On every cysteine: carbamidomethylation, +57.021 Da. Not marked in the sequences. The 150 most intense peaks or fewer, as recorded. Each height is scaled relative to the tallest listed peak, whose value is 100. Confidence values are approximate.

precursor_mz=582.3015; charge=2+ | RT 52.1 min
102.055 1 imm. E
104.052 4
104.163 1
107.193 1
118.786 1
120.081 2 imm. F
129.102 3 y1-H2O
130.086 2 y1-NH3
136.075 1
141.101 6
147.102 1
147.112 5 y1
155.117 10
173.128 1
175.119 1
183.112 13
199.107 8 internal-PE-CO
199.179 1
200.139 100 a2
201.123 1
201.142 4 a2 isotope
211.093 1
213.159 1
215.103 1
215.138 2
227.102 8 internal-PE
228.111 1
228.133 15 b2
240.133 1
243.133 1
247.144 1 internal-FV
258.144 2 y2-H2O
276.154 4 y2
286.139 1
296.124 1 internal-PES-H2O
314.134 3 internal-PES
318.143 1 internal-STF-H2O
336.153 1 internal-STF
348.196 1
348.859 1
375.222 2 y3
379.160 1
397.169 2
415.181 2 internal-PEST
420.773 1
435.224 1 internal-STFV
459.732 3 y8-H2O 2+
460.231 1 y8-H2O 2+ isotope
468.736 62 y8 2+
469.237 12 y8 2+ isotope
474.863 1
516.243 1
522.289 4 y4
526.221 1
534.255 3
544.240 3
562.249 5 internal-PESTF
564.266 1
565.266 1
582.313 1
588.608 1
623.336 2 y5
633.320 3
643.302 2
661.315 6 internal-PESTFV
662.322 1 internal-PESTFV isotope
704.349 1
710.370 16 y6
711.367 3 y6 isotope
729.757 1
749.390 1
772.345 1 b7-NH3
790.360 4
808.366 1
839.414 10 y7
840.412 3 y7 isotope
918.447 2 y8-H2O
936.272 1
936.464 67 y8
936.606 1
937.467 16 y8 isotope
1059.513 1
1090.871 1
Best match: NIPESTFVEK
Confidence: 0.99
Other contenders: nothing close
Theoretical neutral mass: 1162.5870 Da
Precursor error: +1.2 ppm
Explained intensity: 82%
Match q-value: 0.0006
From protein: arginine--tRNA ligase (AXG93_3459s1170, A0A176W4C6)
Residues: 171-180
Neutral mass: 1162.588 Da

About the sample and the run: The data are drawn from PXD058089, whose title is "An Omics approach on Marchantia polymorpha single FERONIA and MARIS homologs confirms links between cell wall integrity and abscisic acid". The biological source of the sample is Marchantia polymorpha. Conditions of this sample: run type: fraction series; material: thallus with rhizoids; pooled conditions: Tak-1, Tak-2, Mpfer-1, Mpmri-1; extract: strong cation exchange fractionation; fraction: SCX fraction 5. Enzyme used for proteolysis: trypsin. The instrument was Q Exactive Plus, and the fragmentation method was HCD.